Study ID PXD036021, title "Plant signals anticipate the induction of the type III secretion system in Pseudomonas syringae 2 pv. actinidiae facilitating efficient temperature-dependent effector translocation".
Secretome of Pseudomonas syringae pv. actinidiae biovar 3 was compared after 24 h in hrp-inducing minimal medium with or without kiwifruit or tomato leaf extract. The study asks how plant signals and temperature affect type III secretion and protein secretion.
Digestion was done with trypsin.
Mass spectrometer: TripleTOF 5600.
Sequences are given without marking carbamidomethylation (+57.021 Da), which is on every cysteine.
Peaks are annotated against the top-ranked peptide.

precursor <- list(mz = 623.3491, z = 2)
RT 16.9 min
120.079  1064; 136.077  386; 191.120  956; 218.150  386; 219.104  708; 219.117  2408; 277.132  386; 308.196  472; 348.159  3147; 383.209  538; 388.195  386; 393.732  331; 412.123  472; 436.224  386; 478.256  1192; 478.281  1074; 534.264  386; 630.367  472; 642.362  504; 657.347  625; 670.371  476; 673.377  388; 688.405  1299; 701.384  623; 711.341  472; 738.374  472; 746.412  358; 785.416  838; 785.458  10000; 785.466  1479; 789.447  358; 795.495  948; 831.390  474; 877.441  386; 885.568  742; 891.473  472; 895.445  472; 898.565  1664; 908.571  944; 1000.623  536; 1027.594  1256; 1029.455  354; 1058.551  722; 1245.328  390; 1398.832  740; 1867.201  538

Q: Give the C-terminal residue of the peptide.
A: K = lysine.

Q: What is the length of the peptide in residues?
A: 11 residues long.

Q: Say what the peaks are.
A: {"218.150": "y2+ +AK", "688.405": "y6+", "785.458": "y7+ +P", "1027.594": "y9+ +EL", "219.117": "b2+ +AF", "348.159": "b3+ +E", "191.120": "a2+", "308.196": "internal LPP", "120.079": "imm. F", "136.077": "imm. Y"}

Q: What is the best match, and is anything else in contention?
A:
1. AFELPPLPYAK - 99%

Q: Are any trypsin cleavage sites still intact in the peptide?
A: Count: 0.

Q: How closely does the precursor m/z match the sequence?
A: Taking 623.3475 as the calculated m/z, the error equals +2.5 ppm.

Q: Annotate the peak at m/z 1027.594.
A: For m/z 1027.594, the assignment is y9+: the last 9 residues (ELPPLPYAK), charge 1+.

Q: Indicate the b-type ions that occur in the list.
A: b2 and b3.